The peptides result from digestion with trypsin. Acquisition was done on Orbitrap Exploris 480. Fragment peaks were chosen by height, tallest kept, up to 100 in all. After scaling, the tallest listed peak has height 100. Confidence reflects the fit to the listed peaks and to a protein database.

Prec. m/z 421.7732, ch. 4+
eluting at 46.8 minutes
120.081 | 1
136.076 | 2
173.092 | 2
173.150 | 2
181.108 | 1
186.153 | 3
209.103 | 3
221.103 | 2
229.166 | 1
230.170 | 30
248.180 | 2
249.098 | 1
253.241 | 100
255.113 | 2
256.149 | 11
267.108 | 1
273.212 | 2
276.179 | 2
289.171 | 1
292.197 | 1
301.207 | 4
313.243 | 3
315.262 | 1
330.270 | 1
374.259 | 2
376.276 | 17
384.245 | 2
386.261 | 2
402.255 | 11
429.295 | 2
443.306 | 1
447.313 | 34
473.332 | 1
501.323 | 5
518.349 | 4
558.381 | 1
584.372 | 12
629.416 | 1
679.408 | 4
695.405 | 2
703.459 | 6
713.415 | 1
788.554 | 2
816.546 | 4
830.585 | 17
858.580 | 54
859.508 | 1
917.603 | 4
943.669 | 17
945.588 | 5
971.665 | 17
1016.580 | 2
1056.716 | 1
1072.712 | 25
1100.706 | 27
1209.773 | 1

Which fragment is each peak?
181.108 → int HA-CO
209.103 → int HA
230.170 → tag ion
249.098 → int EH-H2O
267.108 → int EH
273.212 → a_1+
301.207 → b_1+
374.259 → a_2+
376.276 → y_1+
384.245 → b_2-H2O+
402.255 → b_2+
447.313 → y_2+
473.332 → a_3+
501.323 → b_3+
558.381 → int TVK[TMT6plex]
584.372 → y_3+
695.405 → y_4-H2O+
713.415 → y_4+
830.585 → a_4+
858.580 → b_4+
943.669 → a_5+
971.665 → b_5+
1072.712 → a_6+
1100.706 → b_6+

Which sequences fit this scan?
[TMT6plex]-ATVK[TMT6plex]LEHAK[TMT6plex], 99%

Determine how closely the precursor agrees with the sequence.
The m/z should be 421.7736 in theory, so the error is -0.9 ppm.

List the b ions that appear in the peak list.
b1, b2, b3, b4, b5 and b6.

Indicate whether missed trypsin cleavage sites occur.
1 found, after K4.

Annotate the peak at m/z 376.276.
Identity of m/z 376.276: y_1+ - the last residue (K), charge 1+.